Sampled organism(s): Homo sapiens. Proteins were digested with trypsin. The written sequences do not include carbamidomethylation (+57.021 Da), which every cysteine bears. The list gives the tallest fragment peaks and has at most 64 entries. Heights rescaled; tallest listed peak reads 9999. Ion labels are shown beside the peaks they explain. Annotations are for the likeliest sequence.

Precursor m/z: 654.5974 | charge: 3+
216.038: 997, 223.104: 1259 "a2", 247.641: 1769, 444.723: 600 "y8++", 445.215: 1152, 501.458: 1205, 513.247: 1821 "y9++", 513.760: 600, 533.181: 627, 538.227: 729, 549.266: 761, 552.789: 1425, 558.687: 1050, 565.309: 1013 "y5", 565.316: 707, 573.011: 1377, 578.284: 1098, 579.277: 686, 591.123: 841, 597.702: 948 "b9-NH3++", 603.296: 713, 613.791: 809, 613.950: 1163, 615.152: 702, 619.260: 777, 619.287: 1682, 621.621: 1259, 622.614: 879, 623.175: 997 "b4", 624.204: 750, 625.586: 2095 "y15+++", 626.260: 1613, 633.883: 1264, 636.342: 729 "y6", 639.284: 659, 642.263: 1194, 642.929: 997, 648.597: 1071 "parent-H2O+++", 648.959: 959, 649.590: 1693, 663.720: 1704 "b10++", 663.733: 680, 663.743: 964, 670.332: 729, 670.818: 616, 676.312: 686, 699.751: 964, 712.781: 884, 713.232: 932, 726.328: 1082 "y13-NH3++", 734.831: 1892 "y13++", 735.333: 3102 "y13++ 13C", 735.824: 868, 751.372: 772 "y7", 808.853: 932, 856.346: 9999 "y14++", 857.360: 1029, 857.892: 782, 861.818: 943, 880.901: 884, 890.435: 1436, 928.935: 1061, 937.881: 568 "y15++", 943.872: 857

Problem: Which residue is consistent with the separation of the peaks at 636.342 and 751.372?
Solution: Peak-to-peak difference 115.030; matches aspartate (D), residue mass 115.027.

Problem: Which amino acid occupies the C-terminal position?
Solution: R = arginine.

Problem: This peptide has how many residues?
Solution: 16 residues in total.

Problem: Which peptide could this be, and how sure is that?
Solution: SYY[Phospho]ENAEHHDAGFSVR (prob. 98%)